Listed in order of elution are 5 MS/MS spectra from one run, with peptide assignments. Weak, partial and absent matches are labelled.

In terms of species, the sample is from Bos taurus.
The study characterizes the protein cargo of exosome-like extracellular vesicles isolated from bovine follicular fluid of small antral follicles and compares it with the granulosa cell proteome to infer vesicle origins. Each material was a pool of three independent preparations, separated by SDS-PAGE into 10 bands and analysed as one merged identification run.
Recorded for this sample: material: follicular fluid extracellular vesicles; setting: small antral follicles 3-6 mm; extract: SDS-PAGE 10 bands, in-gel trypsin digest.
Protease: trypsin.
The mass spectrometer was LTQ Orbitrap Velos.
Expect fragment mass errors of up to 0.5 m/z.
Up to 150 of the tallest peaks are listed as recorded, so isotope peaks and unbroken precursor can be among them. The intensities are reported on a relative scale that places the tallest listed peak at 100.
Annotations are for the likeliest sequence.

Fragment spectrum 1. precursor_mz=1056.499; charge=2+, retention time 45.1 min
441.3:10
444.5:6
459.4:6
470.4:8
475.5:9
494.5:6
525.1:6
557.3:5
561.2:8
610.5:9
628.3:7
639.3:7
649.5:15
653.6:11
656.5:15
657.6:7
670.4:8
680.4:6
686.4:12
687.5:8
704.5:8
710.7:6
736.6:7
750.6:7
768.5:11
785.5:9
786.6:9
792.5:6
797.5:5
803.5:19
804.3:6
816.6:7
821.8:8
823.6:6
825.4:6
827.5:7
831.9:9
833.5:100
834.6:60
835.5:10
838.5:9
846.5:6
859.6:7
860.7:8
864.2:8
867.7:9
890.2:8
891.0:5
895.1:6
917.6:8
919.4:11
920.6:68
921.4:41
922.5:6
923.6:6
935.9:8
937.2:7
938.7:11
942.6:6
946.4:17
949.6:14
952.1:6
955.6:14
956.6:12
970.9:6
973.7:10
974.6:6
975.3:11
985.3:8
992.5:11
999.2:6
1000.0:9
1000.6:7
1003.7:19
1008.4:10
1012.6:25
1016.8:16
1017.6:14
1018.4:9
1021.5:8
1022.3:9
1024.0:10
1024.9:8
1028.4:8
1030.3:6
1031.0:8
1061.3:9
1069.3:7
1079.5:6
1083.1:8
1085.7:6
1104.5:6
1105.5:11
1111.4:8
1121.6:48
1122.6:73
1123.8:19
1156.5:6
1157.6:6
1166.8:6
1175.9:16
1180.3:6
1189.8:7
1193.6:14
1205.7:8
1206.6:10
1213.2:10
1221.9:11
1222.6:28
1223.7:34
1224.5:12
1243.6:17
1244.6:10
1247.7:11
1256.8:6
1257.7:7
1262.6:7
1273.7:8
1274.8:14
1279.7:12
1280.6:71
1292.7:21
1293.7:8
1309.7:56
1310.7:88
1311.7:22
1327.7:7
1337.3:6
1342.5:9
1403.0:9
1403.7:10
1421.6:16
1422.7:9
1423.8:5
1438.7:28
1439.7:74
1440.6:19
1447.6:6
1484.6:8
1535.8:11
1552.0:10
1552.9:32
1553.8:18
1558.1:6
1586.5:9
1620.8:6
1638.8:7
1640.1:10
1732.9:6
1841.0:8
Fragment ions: 475.5: y4; 649.5: y6 +SS; 736.6: y7 +S; 833.5: y8 +P; 920.6: y9 +S; 1121.6: y11 +SN; 1222.6: y12 +T; 1309.7: y13 +S; 1438.7: y14 +E; 561.2: b6; 803.5: b8 +IE; 1279.7: b13; 1104.5: y11-17; 1292.7: y13-17; 656.5: b7-18; 785.5: b8-18; 1262.6: b13-17; 1620.8: b17-17; 657.6: b7-18 iso1; 804.3: b8 iso1; 834.6: y8 iso1; 921.4: y9 iso1; 1293.7: y13-17 iso1
Suggested sequence: VSSASEIESTSNSPSSSSLQK
Estimated probability: 90%
Theoretical neutral mass: 2110.9866 Da; Share of listed intensity explained: 28%

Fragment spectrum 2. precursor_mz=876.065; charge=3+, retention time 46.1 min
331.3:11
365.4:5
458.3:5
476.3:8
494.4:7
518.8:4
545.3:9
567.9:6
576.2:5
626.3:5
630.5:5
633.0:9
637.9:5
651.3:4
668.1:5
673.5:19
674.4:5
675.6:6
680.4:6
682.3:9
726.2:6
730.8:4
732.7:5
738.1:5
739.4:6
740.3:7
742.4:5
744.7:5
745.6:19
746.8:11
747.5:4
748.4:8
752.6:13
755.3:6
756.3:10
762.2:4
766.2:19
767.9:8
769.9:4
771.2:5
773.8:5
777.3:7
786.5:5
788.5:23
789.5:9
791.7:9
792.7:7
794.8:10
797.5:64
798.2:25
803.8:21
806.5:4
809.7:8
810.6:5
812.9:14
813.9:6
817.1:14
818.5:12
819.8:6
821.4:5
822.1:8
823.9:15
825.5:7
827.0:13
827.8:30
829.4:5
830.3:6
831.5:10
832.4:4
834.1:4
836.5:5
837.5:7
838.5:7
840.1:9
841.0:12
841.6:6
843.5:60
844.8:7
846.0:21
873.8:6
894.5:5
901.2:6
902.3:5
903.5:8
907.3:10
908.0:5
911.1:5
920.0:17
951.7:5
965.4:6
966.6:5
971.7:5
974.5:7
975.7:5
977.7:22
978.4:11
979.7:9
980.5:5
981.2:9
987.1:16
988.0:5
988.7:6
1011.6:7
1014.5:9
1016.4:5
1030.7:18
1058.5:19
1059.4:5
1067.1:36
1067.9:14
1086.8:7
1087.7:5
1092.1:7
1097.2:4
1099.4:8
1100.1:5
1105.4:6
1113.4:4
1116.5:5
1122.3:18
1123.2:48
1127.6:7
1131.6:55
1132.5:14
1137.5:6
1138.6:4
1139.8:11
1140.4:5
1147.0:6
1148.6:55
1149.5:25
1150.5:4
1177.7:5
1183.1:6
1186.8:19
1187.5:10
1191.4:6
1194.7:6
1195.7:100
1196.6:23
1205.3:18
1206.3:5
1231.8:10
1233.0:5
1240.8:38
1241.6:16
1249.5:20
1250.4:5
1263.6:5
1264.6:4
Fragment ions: 331.3: y3 +LAK; 476.3: y8^2; 798.2: y14^2; 1249.5: y22^2; 794.8: b14^2; 1148.6: b20^2; 766.2: b20^3; 1205.3: b21^2 +L; 1240.8: b22^2 +A; 827.8: b22^3; 1014.5: b9-18; 1139.8: b20-18^2 or y10
Suggested sequence: EEKDTGEENARVETSC(cam)ESPFLAK
Estimated probability: 80%
Close rivals: something else - 20%

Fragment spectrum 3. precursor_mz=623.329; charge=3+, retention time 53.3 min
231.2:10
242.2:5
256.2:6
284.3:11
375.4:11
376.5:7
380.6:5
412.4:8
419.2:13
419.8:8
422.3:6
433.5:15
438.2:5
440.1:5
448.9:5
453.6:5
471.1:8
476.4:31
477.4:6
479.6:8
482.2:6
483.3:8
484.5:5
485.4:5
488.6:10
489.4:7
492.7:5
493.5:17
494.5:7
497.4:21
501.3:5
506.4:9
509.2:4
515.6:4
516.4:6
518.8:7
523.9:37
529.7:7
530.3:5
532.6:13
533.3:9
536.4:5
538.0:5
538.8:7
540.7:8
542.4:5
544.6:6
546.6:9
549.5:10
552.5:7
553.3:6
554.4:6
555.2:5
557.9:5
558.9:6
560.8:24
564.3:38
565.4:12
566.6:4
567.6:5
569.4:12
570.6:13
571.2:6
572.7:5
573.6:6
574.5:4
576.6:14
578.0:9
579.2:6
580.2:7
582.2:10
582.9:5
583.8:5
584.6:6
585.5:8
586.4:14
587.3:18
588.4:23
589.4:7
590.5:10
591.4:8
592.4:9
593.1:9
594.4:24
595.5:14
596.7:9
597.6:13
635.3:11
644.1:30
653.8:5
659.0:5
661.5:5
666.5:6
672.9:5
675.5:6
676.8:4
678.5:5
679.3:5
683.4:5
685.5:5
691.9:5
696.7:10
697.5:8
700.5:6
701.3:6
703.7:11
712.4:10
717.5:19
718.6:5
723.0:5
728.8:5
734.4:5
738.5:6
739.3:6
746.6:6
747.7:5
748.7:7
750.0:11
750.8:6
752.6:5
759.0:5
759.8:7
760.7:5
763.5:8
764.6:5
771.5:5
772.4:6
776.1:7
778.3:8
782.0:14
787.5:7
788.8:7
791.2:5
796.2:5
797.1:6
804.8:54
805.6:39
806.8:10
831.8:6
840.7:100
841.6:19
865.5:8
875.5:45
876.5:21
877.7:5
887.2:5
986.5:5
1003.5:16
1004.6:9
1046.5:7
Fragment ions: 375.4: y3 +SLR; 476.4: y4 +T; 717.5: y6 +LQ; 875.5: y8 +AS; 1003.5: y9 +Q; 644.1: y11^2 +PW; 712.4: y12^2 +H; 840.7: y15^2 +AGK; 582.2: b6; 679.3: b7 +P; 865.5: b8 +W; 433.5: b8^2; 497.4: b9^2 +Q; 576.6: b11^2 +AS; 564.3: b6-18; 523.9: b10-18^2; 782.0: b15-18^2; 586.4: y5-18 or y10-18^2; 804.8: y7 or y14^2; 477.4: y4 iso1; 565.4: b6-18 iso1; 718.6: y6 iso1; 876.5: y8 iso1; 1004.6: y9 iso1
Suggested sequence: STAGKHPWQASLQTSLR
Estimated probability: 99%
Theoretical neutral mass: 1866.9700 Da; Share of listed intensity explained: 36%

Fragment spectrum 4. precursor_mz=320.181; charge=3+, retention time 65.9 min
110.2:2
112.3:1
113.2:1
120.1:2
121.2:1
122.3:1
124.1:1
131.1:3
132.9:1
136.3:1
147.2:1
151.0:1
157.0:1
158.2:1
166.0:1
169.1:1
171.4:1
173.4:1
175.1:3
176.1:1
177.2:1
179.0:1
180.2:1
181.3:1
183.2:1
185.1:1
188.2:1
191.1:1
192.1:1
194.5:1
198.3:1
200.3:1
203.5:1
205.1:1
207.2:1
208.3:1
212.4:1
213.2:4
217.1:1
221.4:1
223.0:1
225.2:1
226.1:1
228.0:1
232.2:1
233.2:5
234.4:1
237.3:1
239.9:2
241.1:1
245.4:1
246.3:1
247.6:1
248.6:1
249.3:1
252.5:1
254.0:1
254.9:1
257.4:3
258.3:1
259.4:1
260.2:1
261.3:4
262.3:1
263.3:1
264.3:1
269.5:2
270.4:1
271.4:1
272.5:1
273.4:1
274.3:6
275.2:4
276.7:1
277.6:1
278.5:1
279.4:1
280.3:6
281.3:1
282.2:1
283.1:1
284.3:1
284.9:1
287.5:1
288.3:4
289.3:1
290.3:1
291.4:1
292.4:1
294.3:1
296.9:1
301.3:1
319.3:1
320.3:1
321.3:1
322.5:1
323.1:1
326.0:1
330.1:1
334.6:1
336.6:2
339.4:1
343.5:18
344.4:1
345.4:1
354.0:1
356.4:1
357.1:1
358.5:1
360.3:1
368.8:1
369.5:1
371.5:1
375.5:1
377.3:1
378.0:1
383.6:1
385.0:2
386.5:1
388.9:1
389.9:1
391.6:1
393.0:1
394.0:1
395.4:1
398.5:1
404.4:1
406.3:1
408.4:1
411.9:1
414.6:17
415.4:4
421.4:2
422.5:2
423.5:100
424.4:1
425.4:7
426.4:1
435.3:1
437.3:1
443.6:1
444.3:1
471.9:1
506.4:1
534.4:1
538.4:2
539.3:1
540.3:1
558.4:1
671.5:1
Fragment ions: 175.1: y1 +R; 288.3: y2 +L; 425.4: y3 +H; 538.4: y4 +L; 343.5: y5^2 +F; 423.5: y6^2 +C(cam); 274.3: b2 +IC(cam); 414.6: y6-18^2 or y6-17^2; 110.2: imm(H); 120.1: imm(F); 426.4: y3 iso1; 539.3: y4 iso1
Suggested sequence: IC(cam)FLHLR
Estimated probability: 99%
Theoretical neutral mass: 957.5218 Da; Share of listed intensity explained: 61%

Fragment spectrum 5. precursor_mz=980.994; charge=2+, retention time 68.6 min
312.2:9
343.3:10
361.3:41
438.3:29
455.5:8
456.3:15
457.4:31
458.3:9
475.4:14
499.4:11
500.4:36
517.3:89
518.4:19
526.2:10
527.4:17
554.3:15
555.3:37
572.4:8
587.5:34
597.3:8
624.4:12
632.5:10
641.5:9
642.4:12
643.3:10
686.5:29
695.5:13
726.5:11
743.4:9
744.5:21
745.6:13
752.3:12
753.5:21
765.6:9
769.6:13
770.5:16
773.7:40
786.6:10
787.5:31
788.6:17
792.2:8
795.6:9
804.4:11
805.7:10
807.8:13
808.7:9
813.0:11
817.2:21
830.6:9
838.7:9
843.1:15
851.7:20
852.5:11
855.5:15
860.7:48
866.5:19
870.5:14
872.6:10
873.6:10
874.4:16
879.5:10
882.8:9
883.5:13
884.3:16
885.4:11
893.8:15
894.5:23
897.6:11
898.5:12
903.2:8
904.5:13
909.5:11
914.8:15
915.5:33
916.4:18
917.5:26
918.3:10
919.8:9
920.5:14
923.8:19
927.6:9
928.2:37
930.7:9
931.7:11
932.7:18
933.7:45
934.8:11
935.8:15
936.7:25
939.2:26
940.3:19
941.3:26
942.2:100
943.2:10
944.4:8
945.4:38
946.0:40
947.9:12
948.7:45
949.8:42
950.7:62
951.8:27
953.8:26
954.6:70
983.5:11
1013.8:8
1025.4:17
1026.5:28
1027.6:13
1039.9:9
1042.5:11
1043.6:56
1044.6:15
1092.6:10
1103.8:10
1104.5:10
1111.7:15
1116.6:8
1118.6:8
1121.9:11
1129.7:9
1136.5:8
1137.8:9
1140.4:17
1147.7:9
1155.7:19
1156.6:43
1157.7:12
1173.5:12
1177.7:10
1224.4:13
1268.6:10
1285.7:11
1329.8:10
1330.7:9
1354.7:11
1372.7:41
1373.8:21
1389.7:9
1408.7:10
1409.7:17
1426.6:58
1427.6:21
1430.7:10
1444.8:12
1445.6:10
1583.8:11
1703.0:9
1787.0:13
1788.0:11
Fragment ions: 361.3: y2 +WR; 517.3: y3 +R; 632.5: y4 +D; 804.4: y6 +TA; 1173.5: y9 +IQQ; 587.5: y9^2; 1389.7: y11 +SE; 695.5: y11^2; 773.7: y13^2 +GV; 860.7: y15^2 +SS; 572.4: b6; 1329.8: b13; 1444.8: b14 +D; 1787.0: b16 +RW; 343.3: y2-18; 499.4: y3-18; 312.2: b3-17; 456.3: b5-17; 554.3: b6-18; 555.3: b6-17; 641.5: b7-18; 642.4: b7-17; 883.5: b9-18; 1426.6: b14-18; 1583.8: b15-17; 518.4: y3 iso1; 1330.7: b13 iso1; 1445.6: b14 iso1; 1788.0: b16 iso1
Suggested sequence: QLSSGVSEIQQTADRWR
Estimated probability: 99%
Theoretical neutral mass: 1959.9763 Da; Share of listed intensity explained: 22%